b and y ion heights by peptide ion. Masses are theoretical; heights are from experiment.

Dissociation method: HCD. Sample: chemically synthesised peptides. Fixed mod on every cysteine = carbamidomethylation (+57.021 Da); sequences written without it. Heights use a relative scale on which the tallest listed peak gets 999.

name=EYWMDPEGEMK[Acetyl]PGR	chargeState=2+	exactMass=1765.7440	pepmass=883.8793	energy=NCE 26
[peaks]
'293.1132': 110 "b2", '329.1932': 380 "y3", '479.1925': 230 "b3", '499.2987': 30 "y4", '521.7529': 110 "y9++"
'630.3392': 40 "y5", '725.2599': 90 "b5", '737.8263': 100 "y12++", '759.3818': 30 "y6", '816.4033': 110 "y7"
'1042.4987': 999 "y9", '1157.5255': 440 "y10", '1288.5660': 240 "y11", '1438.5653': 30 "b11"

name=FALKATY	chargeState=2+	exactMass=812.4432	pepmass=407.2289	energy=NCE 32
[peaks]
'182.0812': 959 "y1", '219.1128': 869 "b2", '283.1288': 380 "y2", '332.1969': 70 "b3", '354.1660': 110 "y3"
'460.2918': 50 "b4", '482.2609': 999 "y4", '531.3289': 170 "b5", '595.3450': 729 "y5", '632.3766': 90 "b6"
'666.3821': 460 "y6"

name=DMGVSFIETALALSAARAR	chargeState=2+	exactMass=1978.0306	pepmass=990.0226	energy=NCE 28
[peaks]
'175.1190': 80 "y1", '246.1561': 30 "y2", '304.0962': 40 "b3", '403.1646': 10 "b4", '550.8304': 90 "y11++"
'615.3517': 30 "y12++", '631.3634': 30 "y6", '637.2650': 20 "b6", '745.4279': 30 "y14++", '750.3491': 10 "b7"
'788.9439': 50 "y15++", '815.4846': 20 "y8", '866.9888': 40 "y17++", '879.3917': 10 "b8", '928.5687': 10 "y9"
'932.5091': 999 "y18++", '999.6058': 10 "y10", '1100.6534': 20 "y11", '1229.6960': 10 "y12", '1804.9261': 10 "b18"

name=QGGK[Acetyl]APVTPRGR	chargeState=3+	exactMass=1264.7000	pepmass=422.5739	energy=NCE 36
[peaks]
'175.1190': 50 "y1", '186.0873': 10 "b2", '232.1404': 40 "y2", '243.1088': 90 "b3", '243.1508': 60 "y4++"
'293.6746': 70 "y5++", '343.2088': 50 "y6++", '391.7352': 999 "y7++", '427.2538': 599 "y8++", '485.2943': 100 "y4"
'512.3065': 40 "y9++", '540.8173': 100 "y10++", '546.3015': 20 "b11++", '569.3280': 320 "y11++", '586.3420': 90 "y5"
'685.4104': 50 "y6", '782.4631': 70 "y7", '853.5002': 20 "y8"

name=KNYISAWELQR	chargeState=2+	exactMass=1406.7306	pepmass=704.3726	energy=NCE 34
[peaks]
'175.1190': 210 "y1", '243.1452': 170 "b2", '303.1775': 50 "y2", '406.2085': 150 "b3", '416.2616': 150 "y3"
'519.2925': 60 "b4", '545.3042': 110 "y4", '606.3246': 20 "b5", '677.3617': 20 "b6", '731.3835': 220 "y5"
'802.4206': 260 "y6", '863.4410': 10 "b7", '889.4526': 999 "y7", '992.4836': 10 "b8", '1002.5367': 420 "y8"
'1165.6000': 420 "y9", '1279.6429': 350 "y10"

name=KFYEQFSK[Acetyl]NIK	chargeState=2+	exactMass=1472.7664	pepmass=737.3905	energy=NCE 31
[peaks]
'147.1128': 211 "y1", '260.1969': 111 "y2", '276.1707': 189 "b2", '374.2398': 200 "y3", '422.2054': 22 "b6++"
'439.2340': 133 "b3", '544.3453': 167 "y4", '568.2766': 111 "b4", '607.7957': 11 "b9++", '631.3774': 344 "y5"
'664.3377': 22 "b10++", '673.3430': 22 "y10++", '696.3351': 78 "b5", '778.4457': 422 "y6", '843.4036': 133 "b6"
'906.5043': 344 "y7", '930.4356': 78 "b7", '1035.5470': 511 "y8", '1100.5411': 155 "b8", '1198.6102': 999 "y9"
'1214.5841': 222 "b9", '1327.6681': 122 "b10", '1345.6787': 600 "y10"

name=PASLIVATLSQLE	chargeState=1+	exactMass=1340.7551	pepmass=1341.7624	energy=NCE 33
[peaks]
'169.0972': 140 "b2", '256.1292': 519 "b3", '369.2133': 999 "b4", '482.2973': 799 "b5", '581.3657': 490 "b6"
'652.4028': 200 "b7", '753.4505': 170 "b8", '866.5346': 170 "b9"

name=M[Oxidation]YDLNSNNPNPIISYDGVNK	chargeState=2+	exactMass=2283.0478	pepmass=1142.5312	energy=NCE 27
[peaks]
'147.1128': 60 "y1", '261.1557': 270 "y2", '311.1060': 150 "b2", '360.2242': 40 "y3", '417.2456': 230 "y4"
'426.1329': 330 "b3", '532.2725': 180 "y5", '539.2170': 150 "b4", '653.2599': 130 "b5", '695.3359': 180 "y6"
'740.2920': 80 "b6", '782.3679': 999 "y7", '854.3349': 60 "b7", '895.4520': 360 "y8", '968.3778': 180 "b8"
'1065.4305': 30 "b9", '1105.5887': 509 "y10", '1179.4735': 80 "b10", '1219.6317': 70 "y11", '1316.6844': 719 "y12"
'1389.6104': 40 "b12", '1430.7274': 140 "y13", '1502.6945': 70 "b13", '1544.7704': 100 "y14", '1631.8024': 130 "y15"
'1745.8453': 90 "y16", '1858.9293': 20 "y17"

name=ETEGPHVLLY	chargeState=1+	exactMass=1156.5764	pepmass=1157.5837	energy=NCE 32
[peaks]
'417.1616': 30 "b4", '644.3766': 30 "y5", '651.2733': 999 "b6", '741.4294': 60 "y6", '750.3417': 989 "b7"
'798.4509': 50 "y7", '863.4258': 749 "b8", '976.5098': 400 "b9", '1028.5411': 20 "y9"

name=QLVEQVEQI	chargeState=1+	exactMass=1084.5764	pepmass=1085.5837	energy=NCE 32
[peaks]
'242.1499': 999 "b2", '260.1605': 224 "y2", '341.2183': 964 "b3", '389.2031': 86 "y3", '470.2609': 896 "b4"
'598.3195': 947 "b5", '616.3301': 103 "y5", '697.3879': 517 "b6", '826.4305': 276 "b7", '954.4891': 121 "b8"

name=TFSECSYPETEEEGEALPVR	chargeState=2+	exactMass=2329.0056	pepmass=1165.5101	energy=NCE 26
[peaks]
'175.1190': 60 "y1", '249.1234': 30 "b2", '336.1554': 20 "b3", '371.2401': 559 "y3", '465.1980': 30 "b4"
'484.3242': 80 "y4", '555.3613': 70 "y5", '625.2286': 60 "b5", '712.2607': 50 "b6", '741.4254': 100 "y7"
'809.8834': 20 "y14++", '870.4680': 70 "y8", '875.3240': 210 "b7", '933.4147': 30 "y16++", '999.5106': 90 "y9"
'1041.4520': 70 "y18++", '1128.5531': 80 "y10", '1229.6008': 90 "y11", '1358.6434': 20 "y12", '1455.6962': 999 "y13"
'1618.7595': 70 "y14"

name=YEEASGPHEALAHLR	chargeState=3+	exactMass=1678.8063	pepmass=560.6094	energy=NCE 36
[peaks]
'175.1190': 581 "y1", '213.1346': 36 "y3++", '288.2030': 182 "y2", '293.1132': 726 "b2", '422.1558': 91 "b3"
'425.2619': 309 "y3", '473.7645': 454 "y8++", '496.2990': 472 "y4", '522.2909': 527 "y9++", '550.8016': 436 "y10++"
'594.3176': 799 "y11++", '609.3831': 381 "y5", '629.8362': 726 "y12++", '680.4202': 926 "y6", '694.3575': 908 "y13++"
'758.8788': 509 "y14++", '809.4628': 999 "y7", '946.5217': 400 "y8", '1043.5745': 218 "y9", '1100.5959': 127 "y10"
'1187.6279': 109 "y11"